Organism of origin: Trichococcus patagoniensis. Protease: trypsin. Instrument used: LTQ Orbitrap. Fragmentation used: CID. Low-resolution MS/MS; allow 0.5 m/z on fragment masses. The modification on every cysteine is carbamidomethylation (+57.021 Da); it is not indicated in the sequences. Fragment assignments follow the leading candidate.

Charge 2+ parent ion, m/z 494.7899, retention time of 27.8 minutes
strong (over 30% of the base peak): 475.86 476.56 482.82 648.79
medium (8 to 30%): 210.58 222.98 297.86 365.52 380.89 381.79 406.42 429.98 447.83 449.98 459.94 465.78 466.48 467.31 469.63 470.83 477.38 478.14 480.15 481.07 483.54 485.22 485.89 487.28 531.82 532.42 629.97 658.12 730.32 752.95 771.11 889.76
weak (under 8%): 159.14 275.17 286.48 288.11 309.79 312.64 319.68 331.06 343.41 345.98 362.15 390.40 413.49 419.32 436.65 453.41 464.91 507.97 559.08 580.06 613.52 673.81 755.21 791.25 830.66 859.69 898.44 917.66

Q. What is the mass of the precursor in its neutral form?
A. In daltons, 987.565, from (m/z − 1.00728) × 2.

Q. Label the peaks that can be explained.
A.
629.97,y6
658.12,b7
771.11,b8
429.98,y4 or b5

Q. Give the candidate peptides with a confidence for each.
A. ASSIAEVLAK - 0.99

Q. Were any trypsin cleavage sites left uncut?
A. None were missed.

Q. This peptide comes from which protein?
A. D-3-phosphoglycerate dehydrogenase (C8U37_105167, A0A2T5IN82), residues 182 to 191.